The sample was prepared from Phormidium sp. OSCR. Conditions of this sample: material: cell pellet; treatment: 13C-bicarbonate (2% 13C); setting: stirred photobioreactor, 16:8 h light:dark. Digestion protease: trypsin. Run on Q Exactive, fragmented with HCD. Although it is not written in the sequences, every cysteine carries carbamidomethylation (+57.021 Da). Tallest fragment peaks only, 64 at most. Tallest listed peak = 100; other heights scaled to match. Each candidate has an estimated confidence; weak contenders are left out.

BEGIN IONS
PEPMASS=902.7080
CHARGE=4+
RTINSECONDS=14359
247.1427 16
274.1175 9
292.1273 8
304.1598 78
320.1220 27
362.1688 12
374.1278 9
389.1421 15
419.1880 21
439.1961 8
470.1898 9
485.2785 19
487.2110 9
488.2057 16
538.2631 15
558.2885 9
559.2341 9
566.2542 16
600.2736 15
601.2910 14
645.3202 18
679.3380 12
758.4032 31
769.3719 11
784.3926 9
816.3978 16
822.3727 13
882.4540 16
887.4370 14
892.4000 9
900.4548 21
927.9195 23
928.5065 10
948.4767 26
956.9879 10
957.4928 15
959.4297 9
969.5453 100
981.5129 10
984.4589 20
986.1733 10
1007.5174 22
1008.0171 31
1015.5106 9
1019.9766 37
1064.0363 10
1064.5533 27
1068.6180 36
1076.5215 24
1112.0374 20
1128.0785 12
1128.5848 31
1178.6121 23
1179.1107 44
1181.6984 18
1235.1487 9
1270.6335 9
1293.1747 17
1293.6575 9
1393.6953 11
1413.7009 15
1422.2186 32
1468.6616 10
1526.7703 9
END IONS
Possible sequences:
1. VFDGFSIGSNDLTQLTLGLDRDSGLVAHIFDER - 90%
Modifications: none
Molecular formula: C159H247N43O53
Error: +2.1 ppm
Bonds covered: 14 of 32
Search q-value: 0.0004
Observed mass: 3606.803 Da
Peak labels: 247.1427 is b2, 274.1175 is GFS-H2O internal, 292.1273 is GFS internal, 304.1598 is y2, 320.1220 is FDG internal, 362.1688 is b3, 374.1278 is GSND internal, 419.1880 is b4, 538.2631 is a5, 566.2542 is b5, 679.3380 is y5, 816.3978 is y6, 887.4370 is y7, 892.4000 is b9-H2O, 900.4548 is y16 2+, 948.4767 is y17-NH3 2+, 956.9879 is y17 2+, 957.4928 is y17 2+ 13C, 1007.5174 is y18 2+, 1008.0171 is y18 2+ 13C, 1128.0785 is y20 2+, 1128.5848 is y20 2+ 13C, 1178.6121 is y21 2+, 1179.1107 is y21 2+ 13C, 1235.1487 is y22 2+